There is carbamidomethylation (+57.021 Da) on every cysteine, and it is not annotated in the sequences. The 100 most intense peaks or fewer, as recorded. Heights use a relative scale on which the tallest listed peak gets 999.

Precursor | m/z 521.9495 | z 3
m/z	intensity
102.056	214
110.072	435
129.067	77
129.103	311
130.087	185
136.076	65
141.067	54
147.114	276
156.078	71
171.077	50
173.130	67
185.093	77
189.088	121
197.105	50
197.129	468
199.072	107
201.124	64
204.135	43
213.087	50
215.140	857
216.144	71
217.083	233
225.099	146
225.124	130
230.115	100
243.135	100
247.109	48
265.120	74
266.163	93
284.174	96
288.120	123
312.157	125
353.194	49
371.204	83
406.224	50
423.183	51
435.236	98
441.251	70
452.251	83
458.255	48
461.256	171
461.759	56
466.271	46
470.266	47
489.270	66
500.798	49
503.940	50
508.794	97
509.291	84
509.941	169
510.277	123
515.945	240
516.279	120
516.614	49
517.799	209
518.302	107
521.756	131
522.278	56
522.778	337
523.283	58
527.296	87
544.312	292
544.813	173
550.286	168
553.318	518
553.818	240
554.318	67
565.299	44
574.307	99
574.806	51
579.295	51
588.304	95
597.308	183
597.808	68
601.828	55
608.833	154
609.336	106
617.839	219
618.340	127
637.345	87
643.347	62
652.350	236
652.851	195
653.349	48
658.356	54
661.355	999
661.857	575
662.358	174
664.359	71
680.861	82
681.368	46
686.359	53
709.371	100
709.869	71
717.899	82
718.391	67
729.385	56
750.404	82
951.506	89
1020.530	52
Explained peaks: y1 +K (147.114), y2 +H (284.174), y3 +S (371.204), y5 +GV (527.296), y6 +H (664.359), y8²⁺ +TR (461.256), y9²⁺ +L (517.799), y10²⁺ +A (553.318), y11²⁺ +E (617.839), y12²⁺ +S (661.355), y13²⁺ +L (717.899), b2 +EL (243.135), b13²⁺ (709.371), y1-H2O (129.103), y1-NH3 (130.087), y2-H2O (266.163), y3-H2O (353.194), y8-H2O²⁺ (452.251), y9-H2O²⁺ (508.794), y10-H2O²⁺ (544.312), y11-H2O²⁺ (608.833), y12-H2O²⁺ (652.350), b2-H2O (225.124), b3-H2O (312.157), a1 (102.056), a2 (215.140), p-H2O³⁺ (515.945), int LS-CO (173.130), int SE-CO (189.088), int SH-CO (197.105), int SE-H2O (199.072), int LS (201.124), int SE (217.083), int SH (225.099), int SEA (288.120), H immonium (110.072), a2 isotope (216.144), y8²⁺ isotope (461.759), y9-H2O²⁺ isotope (509.291), p-H2O³⁺ isotope (516.279), p-H2O³⁺ 2nd isotope (516.614), y9²⁺ isotope (518.302), y10-H2O²⁺ isotope (544.813), y10²⁺ isotope (553.818), y10²⁺ 2nd isotope (554.318), y11-H2O²⁺ isotope (609.336), y11²⁺ isotope (618.340), y12-H2O²⁺ isotope (652.851), y12-H2O²⁺ 2nd isotope (653.349), y12²⁺ isotope (661.857), y12²⁺ 2nd isotope (662.358), b13²⁺ isotope (709.869)
Proposed peptides:
1. ELSEALTRHGVSHK | 99%
Mods: none | Molecular formula: C66H110N22O22 | Theoretical neutral mass: 1562.8165 Da | Error: +6.5 ppm | Backbone bonds with an ion: 11 of 13 | Taxon: Homo sapiens

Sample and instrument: The analysed material came from Homo sapiens. Recorded for this sample: method: Q Exactive, LC-MS/MS. For digestion, trypsin was used. Dissociation method: HCD.